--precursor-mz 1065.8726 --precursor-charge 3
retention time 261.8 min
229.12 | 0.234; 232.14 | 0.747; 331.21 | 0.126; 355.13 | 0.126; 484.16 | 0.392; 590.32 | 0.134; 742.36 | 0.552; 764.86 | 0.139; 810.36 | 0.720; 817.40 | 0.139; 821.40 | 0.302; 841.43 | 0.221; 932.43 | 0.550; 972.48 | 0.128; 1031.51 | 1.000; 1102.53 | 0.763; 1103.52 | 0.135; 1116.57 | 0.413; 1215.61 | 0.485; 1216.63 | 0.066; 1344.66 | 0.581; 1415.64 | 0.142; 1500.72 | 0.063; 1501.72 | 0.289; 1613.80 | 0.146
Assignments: y2 +GR (232.14), y3 +V (331.21), y7 (817.40), y8 +D (932.43), y9 +V (1031.51), y10 +A (1102.53), y11 +I (1215.61), y12 +E (1344.66), internal DI (229.12)
Top candidate: TIPQAEAMVAAGVDIDAVVEIAVDDEEIVGR [strong]
Elemental formula: C137H227N35O50S
Calculated monoisotopic mass: 3194.6017 Da
Mass error: -1.8 ppm
Source protein: Adenylate kinase (adk, P0A136)
Residues: 89-119
Organism: Pseudomonas putida
Order not shown by the fragments: T1-V19, D25-I28, G30-R31

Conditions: In terms of species, the sample is from Pseudomonas putida KT2440. Digested with trypsin. Spectra from LTQ Orbitrap XL.